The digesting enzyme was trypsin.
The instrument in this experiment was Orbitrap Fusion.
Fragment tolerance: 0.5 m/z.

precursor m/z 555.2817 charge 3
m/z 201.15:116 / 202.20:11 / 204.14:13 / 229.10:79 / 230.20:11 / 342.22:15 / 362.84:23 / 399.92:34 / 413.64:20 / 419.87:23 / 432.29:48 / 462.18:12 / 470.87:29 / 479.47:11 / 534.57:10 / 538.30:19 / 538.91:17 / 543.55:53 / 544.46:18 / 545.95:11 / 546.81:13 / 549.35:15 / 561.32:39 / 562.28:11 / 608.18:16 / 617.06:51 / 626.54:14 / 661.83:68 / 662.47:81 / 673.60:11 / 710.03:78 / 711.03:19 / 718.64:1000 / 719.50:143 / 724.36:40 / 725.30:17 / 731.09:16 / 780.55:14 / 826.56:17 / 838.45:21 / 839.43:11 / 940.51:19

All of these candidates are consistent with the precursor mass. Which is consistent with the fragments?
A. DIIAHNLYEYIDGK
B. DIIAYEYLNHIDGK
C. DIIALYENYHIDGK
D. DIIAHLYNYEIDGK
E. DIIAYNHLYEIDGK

D, which is DIIAHLYNYEIDGK.

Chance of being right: 0.99
Interpreted peaks:
201.15,a2
229.10,b2
362.84,y6++
413.64,b7++
419.87,y7++
432.29,y4
470.87,b8++
561.32,y5
562.28,y5 M+1
617.06,b10++
661.83,y11++
718.64,y12++
724.36,y6
725.30,y6 M+1
838.45,y7
839.43,y7 M+1
940.51,b8